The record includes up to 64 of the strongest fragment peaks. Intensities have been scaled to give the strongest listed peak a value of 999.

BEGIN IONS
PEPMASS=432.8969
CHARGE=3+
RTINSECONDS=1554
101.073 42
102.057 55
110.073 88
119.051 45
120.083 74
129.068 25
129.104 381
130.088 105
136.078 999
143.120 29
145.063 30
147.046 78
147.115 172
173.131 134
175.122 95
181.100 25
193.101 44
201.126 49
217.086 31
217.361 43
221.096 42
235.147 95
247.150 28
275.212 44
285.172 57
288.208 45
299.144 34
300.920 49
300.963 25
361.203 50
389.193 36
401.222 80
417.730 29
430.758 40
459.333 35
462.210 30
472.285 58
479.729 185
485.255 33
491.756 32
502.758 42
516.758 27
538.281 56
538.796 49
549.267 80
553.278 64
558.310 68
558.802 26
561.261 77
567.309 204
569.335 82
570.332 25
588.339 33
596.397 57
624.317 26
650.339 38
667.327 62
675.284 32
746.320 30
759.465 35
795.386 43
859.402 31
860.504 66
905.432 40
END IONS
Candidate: YGSETFH(+15.99)ALKK
ID confidence: long shot, 35%
Observed mass: 1295.669 Da
Peak annotations: [(102.057, "Imm-E"), (110.073, "Imm-H"), (120.083, "Imm-F"), (129.104, "y1-H2O"), (130.088, "y1-NH3"), (136.078, "Imm-Y"), (145.063, "int(GS)"), (147.115, "y1"), (193.101, "a2"), (217.086, "int(SE)"), (221.096, "b2"), (275.212, "y2"), (430.758, "y7^2"), (459.333, "y4"), (485.255, "int(FH(+15.99)AL)"), (538.796, "y9^2"), (558.310, "y10-H2O^2"), (558.802, "y10-NH3^2"), (567.309, "y10^2"), (759.465, "y6"), (860.504, "y7")]

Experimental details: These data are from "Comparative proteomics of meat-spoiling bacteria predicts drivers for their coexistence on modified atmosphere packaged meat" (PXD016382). Recorded for this sample: material: bacterial cells; medium: meat simulation medium; time: exponential growth phase. Protein digestion was performed with trypsin. The measurements used Q Exactive HF-X as the mass spectrometer and HCD for fragmentation.